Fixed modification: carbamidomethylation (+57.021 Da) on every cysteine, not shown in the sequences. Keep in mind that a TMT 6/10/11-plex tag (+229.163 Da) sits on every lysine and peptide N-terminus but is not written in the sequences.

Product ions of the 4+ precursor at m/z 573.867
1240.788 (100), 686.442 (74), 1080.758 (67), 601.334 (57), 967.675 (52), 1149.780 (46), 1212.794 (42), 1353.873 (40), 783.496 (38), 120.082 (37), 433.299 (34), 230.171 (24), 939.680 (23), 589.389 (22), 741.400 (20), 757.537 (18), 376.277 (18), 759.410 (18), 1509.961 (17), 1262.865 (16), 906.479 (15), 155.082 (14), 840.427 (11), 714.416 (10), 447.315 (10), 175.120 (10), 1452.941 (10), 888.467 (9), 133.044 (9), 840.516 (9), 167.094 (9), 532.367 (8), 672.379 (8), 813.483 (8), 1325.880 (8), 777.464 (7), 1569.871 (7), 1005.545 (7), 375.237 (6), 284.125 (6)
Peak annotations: {"133.044": "C(cam) immonium", "155.082": "int(GP)", "230.171": "intact tag", "376.277": "y1", "433.299": "y2", "532.367": "y3", "589.389": "y4", "686.442": "y5", "757.537": "b3", "783.496": "y6", "840.516": "y7", "939.680": "a5", "967.675": "b5", "1080.758": "b6", "1212.794": "a7", "1240.788": "b7", "1325.880": "a8", "1353.873": "b8", "1452.941": "b9", "1509.961": "b10"}
ID: VKAPILCLVGPPGVGK
Probability: 99%
Mods: only the fixed ones
Bonds covered: 12 of 15
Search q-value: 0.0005
Protein match: Lon protease (lon, Q0KBK2)
Position in protein: 350-365
Neutral mass: 2291.439 Da
Order not shown by the fragments: V1-A3, P4-I5

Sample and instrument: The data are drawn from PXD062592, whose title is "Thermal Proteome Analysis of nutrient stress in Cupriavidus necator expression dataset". Sample from Cupriavidus necator H16. Sample conditions: strain: H16; material: cells. The protein sample was treated with trypsin for digestion. For these measurements the instrument was Q Exactive. Where isotope peaks gave a fragment's charge, it was converted to its singly charged m/z.